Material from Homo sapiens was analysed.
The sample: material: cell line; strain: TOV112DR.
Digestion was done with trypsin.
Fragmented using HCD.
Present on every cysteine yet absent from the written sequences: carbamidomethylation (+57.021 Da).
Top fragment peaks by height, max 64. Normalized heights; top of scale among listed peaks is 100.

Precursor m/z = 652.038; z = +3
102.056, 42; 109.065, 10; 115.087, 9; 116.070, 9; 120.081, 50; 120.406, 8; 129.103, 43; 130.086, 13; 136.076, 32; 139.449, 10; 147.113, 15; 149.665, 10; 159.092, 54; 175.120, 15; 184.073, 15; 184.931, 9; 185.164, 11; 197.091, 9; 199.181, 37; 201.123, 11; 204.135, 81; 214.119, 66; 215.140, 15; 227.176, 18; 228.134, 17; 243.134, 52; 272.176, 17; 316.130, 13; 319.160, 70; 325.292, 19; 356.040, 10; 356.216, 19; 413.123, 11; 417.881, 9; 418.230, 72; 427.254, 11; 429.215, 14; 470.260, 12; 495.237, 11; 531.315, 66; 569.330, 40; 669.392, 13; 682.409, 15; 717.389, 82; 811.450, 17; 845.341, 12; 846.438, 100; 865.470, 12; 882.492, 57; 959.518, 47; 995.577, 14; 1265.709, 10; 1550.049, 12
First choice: VNLELIEALLEWIVDGK
How sure: very strong, 99%
Modifications: none; Taxon: Homo sapiens; Observed mass: 1953.092 Da; Order not shown by the fragments: V1-N2, L3-L5
Fragment ions: 846.44 is y7, 717.39 is y6, 204.14 is y2, 418.23 is y4, 319.16 is y3, 214.12 is b2, 531.32 is y5, 882.49 is b8, 159.09 is W immonium, 243.13 is int(LE), 959.52 is y8, 129.10 is y1-H2O, 102.06 is E immonium, 569.33 is b5, 199.18 is int(LI-CO), 356.22 is int(LEL), 227.18 is int(LI), 228.13 is int(NL), 811.45 is b7, 682.41 is b6, 215.14 is int(LE-CO), 147.11 is y1, 429.22 is int(LEW), 995.58 is b9, 130.09 is y1-NH3, 316.13 is int(EW), 470.26 is int(NLEL), 865.47 is b8-NH3, 427.25 is int(LIEA), 197.09 is b2-NH3